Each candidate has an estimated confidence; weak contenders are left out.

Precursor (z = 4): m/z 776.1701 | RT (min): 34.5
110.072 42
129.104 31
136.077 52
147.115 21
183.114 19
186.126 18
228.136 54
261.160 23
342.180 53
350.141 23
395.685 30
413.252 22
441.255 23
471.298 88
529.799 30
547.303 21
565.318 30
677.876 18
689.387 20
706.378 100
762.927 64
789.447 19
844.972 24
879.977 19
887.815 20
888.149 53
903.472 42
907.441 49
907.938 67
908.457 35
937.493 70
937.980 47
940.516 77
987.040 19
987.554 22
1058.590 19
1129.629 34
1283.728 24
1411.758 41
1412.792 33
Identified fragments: {"147.12": "y1+ +K", "261.16": "y2+ +N", "471.30": "y4+ +PL", "940.52": "y8+", "677.88": "y12++", "1411.76": "y13+ +G", "706.38": "y13++", "762.93": "y14++ +I", "879.98": "y16++ +AY", "937.49": "y17++ +D", "987.04": "y18++ +V", "887.82": "y26+++", "228.14": "b2+ +LN", "342.18": "b3+ +N", "441.26": "b4+ +V", "987.55": "b10+", "1058.59": "b11+ +A", "529.80": "b11++", "1129.63": "b12+ +A", "565.32": "b12++", "129.10": "y1-H2O+", "350.14": "internal DAY", "547.30": "internal PAHAGL", "110.07": "imm H", "136.08": "imm Y", "888.15": "y26+++ M+1"}
Likeliest peptide: LNNVPAHAGLAAVDAYIGATELPKEDPLNK (near certain)
PTMs: none; Bond coverage: 15 of 29; From protein: Homocysteine biosynthesis enzyme sulfur-incorporation domain-containing protein (C3Y92_19940, A0A4P6HRB6); Protein positions: 79-108; Measured neutral mass: 3100.651 Da

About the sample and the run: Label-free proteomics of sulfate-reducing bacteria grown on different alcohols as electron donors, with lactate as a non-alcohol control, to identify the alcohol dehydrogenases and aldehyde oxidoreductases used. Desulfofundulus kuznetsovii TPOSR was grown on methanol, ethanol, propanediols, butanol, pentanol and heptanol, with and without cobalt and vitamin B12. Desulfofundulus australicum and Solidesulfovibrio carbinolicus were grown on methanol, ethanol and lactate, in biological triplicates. Proteolysis: trypsin. Spectra were acquired by HCD fragmentation; the instrument was Orbitrap Exploris 480.